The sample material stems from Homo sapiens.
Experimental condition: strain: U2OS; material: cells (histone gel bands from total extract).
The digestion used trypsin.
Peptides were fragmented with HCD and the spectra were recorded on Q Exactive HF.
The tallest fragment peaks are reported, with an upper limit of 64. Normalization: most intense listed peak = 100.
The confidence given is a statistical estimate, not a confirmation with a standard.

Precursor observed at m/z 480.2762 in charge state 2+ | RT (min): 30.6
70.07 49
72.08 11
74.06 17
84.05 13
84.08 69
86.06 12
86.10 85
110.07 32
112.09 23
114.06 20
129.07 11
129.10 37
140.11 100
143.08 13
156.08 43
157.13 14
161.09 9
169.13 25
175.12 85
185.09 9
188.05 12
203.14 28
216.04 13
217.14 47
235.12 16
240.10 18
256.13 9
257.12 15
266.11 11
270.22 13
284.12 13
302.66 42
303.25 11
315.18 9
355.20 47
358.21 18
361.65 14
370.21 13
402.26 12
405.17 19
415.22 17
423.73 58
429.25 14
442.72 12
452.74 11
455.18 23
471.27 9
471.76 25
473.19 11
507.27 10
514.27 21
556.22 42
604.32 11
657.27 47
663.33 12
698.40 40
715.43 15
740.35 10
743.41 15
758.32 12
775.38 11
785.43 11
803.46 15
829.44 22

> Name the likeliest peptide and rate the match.
IMK[+56.0262]EARR (confidence 90%)

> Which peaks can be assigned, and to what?
84.05 [immonium E-H2O] | 86.10 [immonium L/I] | 112.09 [immonium R-NH3] | 175.12 [y1] | 217.14 [a2] | 315.18 [b5²⁺] | 358.21 [y5²⁺] | 402.26 [y3] | 415.22 [y6-NH3²⁺] | 423.73 [y6²⁺] | 429.25 [b3] | 471.27 [parent-H2O²⁺] | 471.76 [parent-NH3²⁺] | 514.27 [y4-NH3] | 698.40 [y5-NH3] | 715.43 [y5] | 785.43 [b6] | 829.44 [y6-NH3]

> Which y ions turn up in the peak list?
y1, y3, y5 and y6.

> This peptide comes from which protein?
DDB1- and CUL4-associated factor 13 (DCAF13, Q9NV06), residues 409 to 415.